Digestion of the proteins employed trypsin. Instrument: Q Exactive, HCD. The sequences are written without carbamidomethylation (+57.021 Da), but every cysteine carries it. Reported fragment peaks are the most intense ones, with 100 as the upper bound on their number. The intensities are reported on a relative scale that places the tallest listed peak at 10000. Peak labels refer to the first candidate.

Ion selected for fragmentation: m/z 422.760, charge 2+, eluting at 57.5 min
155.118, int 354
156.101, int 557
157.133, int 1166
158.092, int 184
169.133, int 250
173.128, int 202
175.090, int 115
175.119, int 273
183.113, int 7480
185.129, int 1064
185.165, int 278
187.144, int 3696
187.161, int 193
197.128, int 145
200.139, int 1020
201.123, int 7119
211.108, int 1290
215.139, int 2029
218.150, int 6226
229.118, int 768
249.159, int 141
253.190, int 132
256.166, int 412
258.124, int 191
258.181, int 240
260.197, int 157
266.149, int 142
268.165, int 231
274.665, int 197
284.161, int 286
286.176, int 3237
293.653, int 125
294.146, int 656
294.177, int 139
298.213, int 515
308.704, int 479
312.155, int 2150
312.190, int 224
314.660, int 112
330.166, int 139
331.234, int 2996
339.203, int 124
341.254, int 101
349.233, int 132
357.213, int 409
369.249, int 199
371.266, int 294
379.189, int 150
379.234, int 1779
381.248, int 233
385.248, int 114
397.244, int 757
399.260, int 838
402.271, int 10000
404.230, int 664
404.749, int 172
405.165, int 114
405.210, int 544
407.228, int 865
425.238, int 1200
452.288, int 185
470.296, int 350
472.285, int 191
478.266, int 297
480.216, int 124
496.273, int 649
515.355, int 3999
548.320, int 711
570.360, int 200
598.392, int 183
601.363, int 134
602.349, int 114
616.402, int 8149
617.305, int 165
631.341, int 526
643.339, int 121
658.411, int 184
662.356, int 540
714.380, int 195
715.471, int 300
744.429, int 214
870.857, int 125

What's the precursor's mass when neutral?
Result 843.505 Da; calc: (m/z − 1.00728) × 2.

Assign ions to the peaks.
y2 +AK at 218.150, y3 +I at 331.234, y4 +A at 402.271, y5 +L at 515.355, y5 2+ at 258.181, y6 +T at 616.402, y6 2+ at 308.704, y7 +V at 715.471, b2 +EV at 229.118, b3 +T at 330.166, y2-H2O at 200.139, y4-NH3 at 385.248, y6-H2O at 598.392, y7-H2O 2+ at 349.233, b2-H2O at 211.108, b3-H2O at 312.155, b4-H2O at 425.238, b5-H2O at 496.273, a2 at 201.123, internal LA-CO at 157.133, internal LA at 185.129, internal TL-CO at 187.144, internal TL-H2O at 197.128, internal TL at 215.139, internal AIA at 256.166, internal TLA-H2O at 268.165, internal TLA at 286.176, internal LAI at 298.213, internal LAIA at 369.249, internal TLAI at 399.260

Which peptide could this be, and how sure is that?
EVTLAIAK 99%

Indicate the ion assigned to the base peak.
Peak m/z 402.271 -> y4: the last 4 residues (AIAK), charge 1+.

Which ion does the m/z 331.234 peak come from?
You are looking at y3 at m/z 331.234, which corresponds to the last 3 residues (IAK), charge 1+.